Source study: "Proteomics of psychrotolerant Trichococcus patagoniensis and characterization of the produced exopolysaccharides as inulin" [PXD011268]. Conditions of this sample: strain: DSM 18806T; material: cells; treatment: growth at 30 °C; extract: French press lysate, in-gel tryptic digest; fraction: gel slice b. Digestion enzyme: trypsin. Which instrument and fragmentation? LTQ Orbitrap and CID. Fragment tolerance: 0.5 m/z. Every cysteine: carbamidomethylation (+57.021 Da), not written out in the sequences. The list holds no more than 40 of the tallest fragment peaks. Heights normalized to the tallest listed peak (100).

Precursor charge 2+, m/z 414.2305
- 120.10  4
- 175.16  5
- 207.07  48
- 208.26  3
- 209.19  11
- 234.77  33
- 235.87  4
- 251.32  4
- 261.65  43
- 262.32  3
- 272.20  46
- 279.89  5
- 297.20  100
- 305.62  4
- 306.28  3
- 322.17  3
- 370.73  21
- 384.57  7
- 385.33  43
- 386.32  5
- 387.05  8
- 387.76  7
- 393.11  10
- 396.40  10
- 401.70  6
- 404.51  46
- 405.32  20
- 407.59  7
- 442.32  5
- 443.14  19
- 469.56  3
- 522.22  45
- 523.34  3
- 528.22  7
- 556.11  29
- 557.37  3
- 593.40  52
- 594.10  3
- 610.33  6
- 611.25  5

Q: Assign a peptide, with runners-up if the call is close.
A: SFAHLPR (confidence 99%)

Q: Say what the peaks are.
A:
* 120.10 = F immonium
* 175.16 = y(1)
* 207.07 = a(2)
* 261.65 = y(4)^2+
* 272.20 = y(2)
* 297.20 = y(5)^2+
* 306.28 = b(3)
* 370.73 = y(6)^2+
* 385.33 = y(3)
* 386.32 = y(3) isotope
* 443.14 = b(4)
* 522.22 = y(4)
* 523.34 = y(4) isotope
* 528.22 = a(5)
* 556.11 = b(5)
* 593.40 = y(5)

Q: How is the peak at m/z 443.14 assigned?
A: The signal at m/z 443.14 is annotated b(4): the first 4 residues (SFAH), charge 1+.

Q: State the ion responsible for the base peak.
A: The peak at m/z 297.20 belongs to y(5)^2+, i.e. the last 5 residues (AHLPR), charge 2+.

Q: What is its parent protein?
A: UDP-N-acetylmuramoyl-tripeptide--D-alanyl-D-alanine ligase (murF, A0A2T5IF31), residues 349 to 355.